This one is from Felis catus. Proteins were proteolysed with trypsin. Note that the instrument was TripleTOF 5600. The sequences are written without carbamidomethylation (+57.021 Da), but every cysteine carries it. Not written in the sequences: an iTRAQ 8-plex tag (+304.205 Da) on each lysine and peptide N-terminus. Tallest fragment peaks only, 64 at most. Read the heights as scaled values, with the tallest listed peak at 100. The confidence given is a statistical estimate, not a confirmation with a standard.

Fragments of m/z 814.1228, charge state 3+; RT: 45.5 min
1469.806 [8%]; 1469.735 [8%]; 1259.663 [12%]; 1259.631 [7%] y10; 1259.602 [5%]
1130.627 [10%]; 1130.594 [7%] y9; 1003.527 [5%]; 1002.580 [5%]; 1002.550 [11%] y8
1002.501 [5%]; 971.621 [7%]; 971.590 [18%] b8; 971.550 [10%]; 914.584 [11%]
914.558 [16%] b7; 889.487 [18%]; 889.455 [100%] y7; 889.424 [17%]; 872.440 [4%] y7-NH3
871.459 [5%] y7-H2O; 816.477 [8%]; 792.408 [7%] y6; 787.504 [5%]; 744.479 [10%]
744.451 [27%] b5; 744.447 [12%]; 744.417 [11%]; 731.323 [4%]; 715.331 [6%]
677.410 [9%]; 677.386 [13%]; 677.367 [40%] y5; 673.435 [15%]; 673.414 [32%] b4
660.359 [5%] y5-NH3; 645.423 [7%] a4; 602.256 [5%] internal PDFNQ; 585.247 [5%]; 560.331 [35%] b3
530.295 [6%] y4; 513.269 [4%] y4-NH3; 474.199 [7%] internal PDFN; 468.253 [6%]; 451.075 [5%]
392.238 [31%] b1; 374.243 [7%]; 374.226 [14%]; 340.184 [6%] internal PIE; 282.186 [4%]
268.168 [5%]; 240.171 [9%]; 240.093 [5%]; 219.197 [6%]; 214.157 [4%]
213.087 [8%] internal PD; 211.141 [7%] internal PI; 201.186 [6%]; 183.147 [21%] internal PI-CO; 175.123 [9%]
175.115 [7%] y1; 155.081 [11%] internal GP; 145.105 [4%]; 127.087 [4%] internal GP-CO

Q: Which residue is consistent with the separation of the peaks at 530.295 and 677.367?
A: The two peaks differ by 147.072; this matches phenylalanine (F), residue mass 147.068.

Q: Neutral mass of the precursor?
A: Result 2439.347 Da; calc: (m/z − 1.00728) × 3.

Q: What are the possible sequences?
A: SPALAAVGPIEQLPDFNQIR - confident, 99%